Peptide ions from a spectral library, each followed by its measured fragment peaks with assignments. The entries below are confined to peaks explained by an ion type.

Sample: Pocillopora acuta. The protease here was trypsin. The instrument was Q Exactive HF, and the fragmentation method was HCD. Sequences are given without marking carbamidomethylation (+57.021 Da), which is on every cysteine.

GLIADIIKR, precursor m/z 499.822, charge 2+
84.081 134 imm. K-NH3
86.097 999 imm. L/I
88.040 29 imm. D
143.118 153 a2
171.113 73 b2
175.119 125 y1
284.196 39 b3
300.155 23 internal IAD
303.213 21 y2
358.226 46 y6++
414.769 59 y7++
416.298 31 y3
529.383 58 y4
644.411 92 y5
715.446 196 y6
828.531 75 y7
Confidence: secure

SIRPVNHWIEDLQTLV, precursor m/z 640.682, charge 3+
159.091 110 imm. W
173.129 122 a2
201.122 112 b2
213.160 183 y2-H2O
495.768 219 b8++
552.310 139 b9++
616.830 135 b10++
674.344 999 b11++
730.887 254 b12++
731.389 265 b12++ isotope
794.914 214 b13++
804.450 204 b7
836.437 224 b14-H2O++
Confidence: secure

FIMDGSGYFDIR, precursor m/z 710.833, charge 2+
104.053 115 imm. M
120.081 999 imm. F
136.076 353 imm. Y
175.119 279 y1
233.165 527 a2
261.159 200 b2
288.203 316 y2
770.385 92 y6
914.436 217 y8
1029.466 201 y9
1160.506 292 y10
Confidence: secure

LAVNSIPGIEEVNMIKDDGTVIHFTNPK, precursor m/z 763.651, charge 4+
214.118 155 internal VN
226.155 81 y2-H2O
244.165 277 y2
268.166 170 internal IPG
283.140 272 internal VNS-H2O
284.196 111 b3
297.156 190 internal NSI-H2O
301.150 208 internal VNS
315.165 155 internal NSI
358.208 101 y3
372.193 170 y6++
397.208 229 internal PGIE
459.257 164 y4
467.258 170 b5-H2O
485.273 98 b5
526.250 159 internal PGIEE
557.304 109 y10++
606.325 268 y5
625.316 159 internal PGIEEV
736.385 197 y13++
743.383 485 y6
792.926 96 y14++
818.749 999 y22+++
856.467 357 y7
915.461 167 y16++
955.533 123 y8
964.997 153 y17++
1029.521 172 y18++
1085.034 79 y19-H2O++
1085.527 117 y19-NH3++
1094.053 199 y19++
1113.604 184 y10
1179.104 177 y21++
1227.625 630 y22++
1343.662 255 y12
1471.751 186 y13
1584.824 78 y14
Confidence: secure